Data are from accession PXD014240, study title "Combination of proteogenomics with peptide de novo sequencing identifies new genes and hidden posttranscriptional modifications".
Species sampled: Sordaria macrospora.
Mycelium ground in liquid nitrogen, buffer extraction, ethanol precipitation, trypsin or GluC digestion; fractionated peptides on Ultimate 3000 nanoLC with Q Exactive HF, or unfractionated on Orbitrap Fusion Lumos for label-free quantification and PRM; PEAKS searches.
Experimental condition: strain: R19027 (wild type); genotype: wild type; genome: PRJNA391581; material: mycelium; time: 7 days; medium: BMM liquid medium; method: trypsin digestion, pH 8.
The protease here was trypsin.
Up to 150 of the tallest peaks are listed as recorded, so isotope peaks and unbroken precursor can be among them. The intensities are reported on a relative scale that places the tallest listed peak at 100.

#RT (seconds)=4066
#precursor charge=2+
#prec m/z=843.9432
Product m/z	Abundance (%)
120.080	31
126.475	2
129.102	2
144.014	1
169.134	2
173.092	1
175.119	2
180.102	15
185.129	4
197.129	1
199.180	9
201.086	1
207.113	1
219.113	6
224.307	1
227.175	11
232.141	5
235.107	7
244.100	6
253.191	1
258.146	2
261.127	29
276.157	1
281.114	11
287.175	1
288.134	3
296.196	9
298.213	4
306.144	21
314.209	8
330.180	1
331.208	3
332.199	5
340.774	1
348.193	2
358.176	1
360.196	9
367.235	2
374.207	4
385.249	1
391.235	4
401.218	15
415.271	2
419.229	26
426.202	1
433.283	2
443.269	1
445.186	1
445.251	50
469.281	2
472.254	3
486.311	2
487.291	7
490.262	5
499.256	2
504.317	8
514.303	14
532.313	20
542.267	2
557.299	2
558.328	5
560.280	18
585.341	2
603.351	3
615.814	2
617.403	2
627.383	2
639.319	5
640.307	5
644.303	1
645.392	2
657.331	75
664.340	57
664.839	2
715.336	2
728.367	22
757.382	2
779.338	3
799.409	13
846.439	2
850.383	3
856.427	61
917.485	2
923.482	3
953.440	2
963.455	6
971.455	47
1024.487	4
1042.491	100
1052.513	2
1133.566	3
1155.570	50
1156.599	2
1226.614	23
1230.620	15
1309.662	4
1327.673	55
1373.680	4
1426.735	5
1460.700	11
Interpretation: LLSFAIADGAAPN[+0.9840]NVGR (confidence 0.95)
PTMs: deamidation on N13
Chemical formula: C74H119N21O24
Error: -1.1 ppm
Backbone bonds with an ion: 15 of 16
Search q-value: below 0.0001
Source protein: Alanine--tRNA ligase (ALA1, A0A8S8ZG11)
Taxon: Sordaria macrospora
Order taken from the database: none
Fragment matches: 120.080 = immonium F; 175.119 = y1+; 185.129 = int(AI); 199.180 = a2+; 207.113 = int(SF-CO); 219.113 = int(FA); 227.175 = b2+; 232.141 = y2+; 235.107 = int(SF); 288.134 = int(SFA-H2O); 296.196 = b3-H2O+; 306.144 = int(SFA); 314.209 = b3+; 330.180 = int(LSF-H2O); 331.208 = y3+; 332.199 = int(FAI); 348.193 = int(LSF); 419.229 = int(LSFA); 426.202 = int(PN[+0.9840]NV); 443.269 = b4-H2O+; 445.251 = y4+; 504.317 = a5+; 514.303 = b5-H2O+; 532.313 = b5+; 560.280 = y5+; 617.403 = a6+; 627.383 = b6-H2O+; 640.307 = y6-NH3+; 645.392 = b6+; 657.331 = y6+; 728.367 = y7+; 799.409 = y8+; 856.427 = y9+; 953.440 = y10-H2O+; 971.455 = y10+; 1024.487 = y11-H2O+; 1042.491 = y11+; 1155.570 = y12+; 1226.614 = y13+; 1373.680 = y14+; 1460.700 = y15+